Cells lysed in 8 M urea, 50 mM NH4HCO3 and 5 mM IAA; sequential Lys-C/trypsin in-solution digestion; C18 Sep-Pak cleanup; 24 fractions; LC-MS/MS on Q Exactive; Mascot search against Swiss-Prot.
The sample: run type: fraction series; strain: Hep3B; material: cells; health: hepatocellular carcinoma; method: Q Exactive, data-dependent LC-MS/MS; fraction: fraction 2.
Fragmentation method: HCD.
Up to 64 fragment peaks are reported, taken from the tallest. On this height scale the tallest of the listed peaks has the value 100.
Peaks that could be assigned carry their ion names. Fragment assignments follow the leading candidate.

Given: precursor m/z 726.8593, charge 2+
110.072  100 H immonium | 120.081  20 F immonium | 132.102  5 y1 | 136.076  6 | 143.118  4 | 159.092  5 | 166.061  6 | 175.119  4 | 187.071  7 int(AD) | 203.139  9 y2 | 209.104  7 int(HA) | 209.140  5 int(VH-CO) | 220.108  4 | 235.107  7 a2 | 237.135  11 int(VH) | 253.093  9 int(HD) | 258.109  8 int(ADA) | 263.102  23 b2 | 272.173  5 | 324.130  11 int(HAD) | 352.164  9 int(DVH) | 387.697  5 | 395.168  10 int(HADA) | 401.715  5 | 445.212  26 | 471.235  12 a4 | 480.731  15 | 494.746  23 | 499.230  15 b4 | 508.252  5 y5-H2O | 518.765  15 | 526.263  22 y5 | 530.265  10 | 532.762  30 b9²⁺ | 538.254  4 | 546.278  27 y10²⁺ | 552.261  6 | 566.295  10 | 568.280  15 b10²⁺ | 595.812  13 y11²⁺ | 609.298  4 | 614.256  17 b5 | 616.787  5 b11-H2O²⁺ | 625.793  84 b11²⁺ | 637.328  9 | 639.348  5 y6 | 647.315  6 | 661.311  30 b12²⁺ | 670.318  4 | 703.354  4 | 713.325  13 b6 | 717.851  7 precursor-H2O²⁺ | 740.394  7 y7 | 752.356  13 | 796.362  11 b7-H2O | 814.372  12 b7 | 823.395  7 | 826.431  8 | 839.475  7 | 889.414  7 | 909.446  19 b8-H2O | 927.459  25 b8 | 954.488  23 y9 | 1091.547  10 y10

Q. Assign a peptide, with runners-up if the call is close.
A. FDVHDVTLHADAI (high)